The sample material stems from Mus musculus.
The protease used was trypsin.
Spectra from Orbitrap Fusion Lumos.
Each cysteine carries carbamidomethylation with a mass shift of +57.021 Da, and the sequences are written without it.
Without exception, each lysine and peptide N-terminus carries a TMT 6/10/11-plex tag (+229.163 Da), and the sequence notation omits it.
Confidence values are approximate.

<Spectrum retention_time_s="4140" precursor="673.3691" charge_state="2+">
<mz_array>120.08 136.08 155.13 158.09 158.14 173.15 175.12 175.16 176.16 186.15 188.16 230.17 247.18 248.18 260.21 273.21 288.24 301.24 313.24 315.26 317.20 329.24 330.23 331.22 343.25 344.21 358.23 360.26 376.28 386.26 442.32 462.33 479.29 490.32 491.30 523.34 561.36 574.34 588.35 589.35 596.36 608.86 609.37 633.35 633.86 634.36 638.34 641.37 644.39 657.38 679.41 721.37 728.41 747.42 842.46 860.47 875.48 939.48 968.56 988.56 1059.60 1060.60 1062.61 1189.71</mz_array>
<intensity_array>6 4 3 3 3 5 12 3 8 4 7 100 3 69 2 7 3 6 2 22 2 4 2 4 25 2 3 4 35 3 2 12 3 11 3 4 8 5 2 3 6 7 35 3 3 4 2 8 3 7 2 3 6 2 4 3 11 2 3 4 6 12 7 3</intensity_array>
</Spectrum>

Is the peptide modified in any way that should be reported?
Reportable modification: yes; oxidation on M4 and oxidation on M5.

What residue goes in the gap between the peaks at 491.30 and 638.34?
The gap is 147.04, which matches methionine (M) with oxidation, residue mass 147.04.

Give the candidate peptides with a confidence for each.
IFAM[Oxidation]M[Oxidation]DK
Est. probability: 99%

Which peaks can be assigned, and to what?
376.28 y(1), 491.30 y(2), 638.34 y(3), 343.25 b(1), 490.32 b(2), 561.36 b(3), 574.34 y(3)-CH4SO, 721.37 y(4)-CH4SO, 939.48 y(6)-CH4SO, 315.26 a(1), 462.33 a(2), 641.37 prec-CH4SO^2, 120.08 imm F, 230.17 whole tag

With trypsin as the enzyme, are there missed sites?
No missed cleavages.

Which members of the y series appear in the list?
y1, y2 and y3.

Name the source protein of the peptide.
Neuronal calcium sensor 1 (Ncs1, Q8BNY6), residues 152 to 158.

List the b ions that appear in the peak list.
b1, b2 and b3.